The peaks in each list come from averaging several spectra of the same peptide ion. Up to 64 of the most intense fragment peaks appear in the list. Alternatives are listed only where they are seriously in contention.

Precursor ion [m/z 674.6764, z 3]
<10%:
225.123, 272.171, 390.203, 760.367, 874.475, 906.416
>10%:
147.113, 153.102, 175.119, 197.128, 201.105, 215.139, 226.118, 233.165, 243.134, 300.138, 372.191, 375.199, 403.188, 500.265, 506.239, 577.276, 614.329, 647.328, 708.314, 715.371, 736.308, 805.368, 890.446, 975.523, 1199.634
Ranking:
  EIFIKRDDVTPMAMGGNK (very high)
Modified residues: none
Elemental formula: C87H144N24O27S2
Calculated mass: 2021.0074 Da
Explained intensity: 67%
Cleavages seen: 10 of 17
Source protein: D-cysteine desulfhydrase (dcyD, P76316)
Protein's organism: Escherichia coli
Marked peaks: [(147.113, "y1"), (215.139, "a2"), (225.123, "b2-H2O"), (243.134, "b2"), (300.138, "int(PMA)"), (372.191, "b3-H2O"), (375.199, "y4"), (390.203, "b3"), (403.188, "y8(2+)"), (500.265, "b8-H2O(2+)"), (506.239, "y5"), (577.276, "y6"), (708.314, "y7"), (760.367, "y14(2+)"), (805.368, "y8"), (890.446, "y16(2+)"), (906.416, "y9"), (1199.634, "b10-H2O")]

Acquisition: The origin of the sample is Escherichia coli. MS/MS fragmentation: HCD.